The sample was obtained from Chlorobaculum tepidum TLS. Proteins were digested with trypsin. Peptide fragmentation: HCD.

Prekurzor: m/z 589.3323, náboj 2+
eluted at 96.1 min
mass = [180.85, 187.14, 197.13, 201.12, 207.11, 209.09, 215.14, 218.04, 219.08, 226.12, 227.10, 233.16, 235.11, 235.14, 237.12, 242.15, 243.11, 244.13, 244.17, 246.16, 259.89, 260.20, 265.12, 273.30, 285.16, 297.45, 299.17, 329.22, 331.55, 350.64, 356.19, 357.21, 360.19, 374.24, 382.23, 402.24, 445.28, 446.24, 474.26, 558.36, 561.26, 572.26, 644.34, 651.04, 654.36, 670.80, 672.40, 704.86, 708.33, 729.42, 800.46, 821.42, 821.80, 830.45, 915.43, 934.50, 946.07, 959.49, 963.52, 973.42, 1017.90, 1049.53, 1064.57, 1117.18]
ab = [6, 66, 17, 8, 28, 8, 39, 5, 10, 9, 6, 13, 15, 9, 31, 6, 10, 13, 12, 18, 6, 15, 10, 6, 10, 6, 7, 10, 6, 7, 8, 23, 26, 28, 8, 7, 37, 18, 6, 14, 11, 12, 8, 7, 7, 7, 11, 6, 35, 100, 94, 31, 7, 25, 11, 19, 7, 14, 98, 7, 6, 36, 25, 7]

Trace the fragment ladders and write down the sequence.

For the precursor at m/z 589.3323 in charge state 2+, the neutral mass is 1176.650 Da.

The y series is read from the C-terminus and starts from water plus a proton (19.018):
y2 260.20: +241.18 = a gap that fits K + L/I (order open)
y3 374.24: +114.04 = N
y4 445.28: +71.04 = A
y5 558.36: +113.08 = L/I
y6 672.40: +114.04 = N
y7 729.42: +57.02 = G
y8 800.46: +71.04 = A
y9 963.52: +163.06 = Y
y10 1064.57: +101.05 = T
Subtracting the last y ion from MH+: 113.09 = L/I

The steps fix LTYAGNLAN(241.18 Da), where a mass stands for residues that they leave open. Mass does not tell L from I, so L stands for either.

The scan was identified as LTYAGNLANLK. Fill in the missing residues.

LK weighs 241.179, for the gap of 241.18.
Whole peptide: calculated 1176.650 Da, measured 1176.650.

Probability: 99%
Peak labels: 187.14 a2+, 197.13 b2-H2O+, 207.11 int(YA-CO), 215.14 b2+, 235.11 int(YA), 237.12 int(TY-CO), 243.11 int(AGN), 260.20 y2+, 265.12 int(TY), 285.16 int(GNL), 299.17 int(NLA), 356.19 int(AGNL), 357.21 y3-NH3+, 360.19 b3-H2O+, 374.24 y3+, 445.28 y4+, 558.36 y5+, 672.40 y6+, 729.42 y7+, 800.46 y8+, 963.52 y9+, 1064.57 y10+